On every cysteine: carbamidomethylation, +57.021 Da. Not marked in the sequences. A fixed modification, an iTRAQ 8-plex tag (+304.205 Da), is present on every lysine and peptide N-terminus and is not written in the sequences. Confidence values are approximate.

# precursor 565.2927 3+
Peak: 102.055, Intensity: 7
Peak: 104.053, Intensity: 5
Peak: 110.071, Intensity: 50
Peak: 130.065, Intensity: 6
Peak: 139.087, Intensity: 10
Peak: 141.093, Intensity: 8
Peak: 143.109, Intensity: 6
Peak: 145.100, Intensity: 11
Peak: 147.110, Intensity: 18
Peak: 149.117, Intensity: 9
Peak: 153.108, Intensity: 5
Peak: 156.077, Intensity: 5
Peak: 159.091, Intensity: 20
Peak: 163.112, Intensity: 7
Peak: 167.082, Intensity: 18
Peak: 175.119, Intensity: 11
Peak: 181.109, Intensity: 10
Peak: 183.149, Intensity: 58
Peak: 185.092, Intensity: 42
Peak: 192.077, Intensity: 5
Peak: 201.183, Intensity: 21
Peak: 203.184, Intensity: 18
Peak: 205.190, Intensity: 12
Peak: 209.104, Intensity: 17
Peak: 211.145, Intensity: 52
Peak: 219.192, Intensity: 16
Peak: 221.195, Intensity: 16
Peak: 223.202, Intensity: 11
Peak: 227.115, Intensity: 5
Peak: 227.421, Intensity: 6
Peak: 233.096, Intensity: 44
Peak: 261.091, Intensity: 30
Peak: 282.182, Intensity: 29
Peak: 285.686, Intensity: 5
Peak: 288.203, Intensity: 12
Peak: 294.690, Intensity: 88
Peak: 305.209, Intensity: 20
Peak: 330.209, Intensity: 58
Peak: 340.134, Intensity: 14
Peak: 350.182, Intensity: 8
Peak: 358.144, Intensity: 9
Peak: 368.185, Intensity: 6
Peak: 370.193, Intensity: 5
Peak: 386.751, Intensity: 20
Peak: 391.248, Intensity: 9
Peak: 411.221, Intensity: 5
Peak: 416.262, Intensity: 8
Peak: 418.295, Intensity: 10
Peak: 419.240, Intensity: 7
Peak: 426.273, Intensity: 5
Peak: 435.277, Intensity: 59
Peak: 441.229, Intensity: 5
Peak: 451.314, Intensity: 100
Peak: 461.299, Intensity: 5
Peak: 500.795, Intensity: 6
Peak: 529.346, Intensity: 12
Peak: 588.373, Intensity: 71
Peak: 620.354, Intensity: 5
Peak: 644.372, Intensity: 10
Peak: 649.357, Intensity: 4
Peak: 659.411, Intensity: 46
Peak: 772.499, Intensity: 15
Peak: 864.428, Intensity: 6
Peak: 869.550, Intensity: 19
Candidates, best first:
  ISDEDWDIIQR, 90%
PTMs: only the fixed ones
Formula: C67[13C]7H116N19[15N]O25
Share of listed intensity explained: 7%
Peak identities:
ion	m/z
Imm-E	102.055
Imm-W	159.091
y1	175.119
y3	416.262
b1	418.295
y4	529.346
b3	620.354
y5	644.372
b5	864.428

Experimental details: Organism: Capra hircus. Experimental condition: strain: Anhui white goat; material: ovary; itraq mix: prepubertal and pubertal ovaries. The peptides come from proteins digested with trypsin. These spectra were measured on Q Exactive HF.